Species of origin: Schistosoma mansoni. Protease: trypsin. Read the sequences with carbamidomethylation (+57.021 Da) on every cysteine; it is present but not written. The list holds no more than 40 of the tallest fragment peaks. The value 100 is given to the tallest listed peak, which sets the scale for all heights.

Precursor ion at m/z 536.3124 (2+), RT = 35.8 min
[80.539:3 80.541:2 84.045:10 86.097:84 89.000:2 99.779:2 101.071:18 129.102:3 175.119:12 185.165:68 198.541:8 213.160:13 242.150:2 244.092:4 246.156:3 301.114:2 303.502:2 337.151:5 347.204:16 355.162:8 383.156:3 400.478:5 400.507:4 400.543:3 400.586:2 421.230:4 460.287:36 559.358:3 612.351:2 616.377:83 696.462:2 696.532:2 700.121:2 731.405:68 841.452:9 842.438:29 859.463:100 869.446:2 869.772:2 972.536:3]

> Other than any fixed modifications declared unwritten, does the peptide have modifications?
No.

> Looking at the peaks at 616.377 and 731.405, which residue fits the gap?
A difference of 115.028 is observed; it matches aspartate (D), residue mass 115.027.

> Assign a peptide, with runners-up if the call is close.
VIQDGVLTAR
Posterior probability: 0.99

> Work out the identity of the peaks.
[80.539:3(?) 80.541:2(?) 84.045:10(Imm-Q-NH3) 86.097:84(Imm-L/I) 89.000:2(?) 99.779:2(?) 101.071:18(Imm-Q) 129.102:3(?) 175.119:12(y_1) 185.165:68(a_2) 198.541:8(?) 213.160:13(b_2) 242.150:2(int IQ) 244.092:4(int QD) 246.156:3(y_2) 301.114:2(int QDG) 303.502:2(?) 337.151:5(?) 347.204:16(y_3) 355.162:8(?) 383.156:3(?) 400.478:5(?) 400.507:4(?) 400.543:3(?) 400.586:2(?) 421.230:4(y_8-H2O++) 460.287:36(y_4) 559.358:3(y_5) 612.351:2(?) 616.377:83(y_6) 696.462:2(?) 696.532:2(?) 700.121:2(?) 731.405:68(y_7) 841.452:9(y_8-H2O) 842.438:29(y_8-NH3) 859.463:100(y_8) 869.446:2(?) 869.772:2(?) 972.536:3(?)]

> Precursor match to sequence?
Calculated m/z: 536.3115; error: +1.7 ppm.

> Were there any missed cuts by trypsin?
None present.